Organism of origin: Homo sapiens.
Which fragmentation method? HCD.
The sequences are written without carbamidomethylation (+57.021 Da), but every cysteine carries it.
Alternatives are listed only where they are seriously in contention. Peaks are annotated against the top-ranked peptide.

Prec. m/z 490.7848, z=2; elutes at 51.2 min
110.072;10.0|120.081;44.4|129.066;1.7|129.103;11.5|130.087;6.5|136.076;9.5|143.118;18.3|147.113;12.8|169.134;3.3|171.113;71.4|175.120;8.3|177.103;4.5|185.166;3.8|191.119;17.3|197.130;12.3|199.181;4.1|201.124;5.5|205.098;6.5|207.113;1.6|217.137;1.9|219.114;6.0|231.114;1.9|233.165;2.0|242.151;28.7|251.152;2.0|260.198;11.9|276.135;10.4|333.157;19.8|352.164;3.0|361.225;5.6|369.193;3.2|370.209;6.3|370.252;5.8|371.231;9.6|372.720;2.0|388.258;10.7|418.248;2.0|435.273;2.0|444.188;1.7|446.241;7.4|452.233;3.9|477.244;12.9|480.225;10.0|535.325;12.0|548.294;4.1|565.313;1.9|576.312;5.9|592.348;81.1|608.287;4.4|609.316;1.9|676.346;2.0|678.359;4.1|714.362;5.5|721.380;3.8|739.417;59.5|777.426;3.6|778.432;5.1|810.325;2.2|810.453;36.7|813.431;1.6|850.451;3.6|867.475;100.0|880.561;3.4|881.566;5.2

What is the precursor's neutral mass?
Multiplying (m/z − 1.00728) by 2 gives a neutral mass of 979.555 Da.

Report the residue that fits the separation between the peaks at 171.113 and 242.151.
Between the peaks lies a gap of 71.038, matching alanine (A), for which the residue mass is 71.037.

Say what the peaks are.
120.081 = F immonium, 129.066 = int(GA), 129.103 = y1-18, 130.087 = y1-17, 143.118 = a2, 147.113 = y1, 171.113 = b2, 177.103 = int(FG-28), 191.119 = int(AF-28), 205.098 = int(FG), 219.114 = int(AF), 242.151 = b3, 260.198 = y2, 276.135 = int(FQ), 333.157 = int(GFQ), 352.164 = int(FGF), 370.209 = y6(2+), 371.231 = y3-17, 388.258 = y3, 418.248 = a5, 446.241 = b5, 480.225 = int(FGFQ), 535.325 = y4, 592.348 = y5, 739.417 = y6, 810.453 = y7, 850.451 = y8-17, 867.475 = y8

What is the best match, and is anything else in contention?
LGAFGFQLK
Confidence in the match: very high, 99%
Could also be: nothing close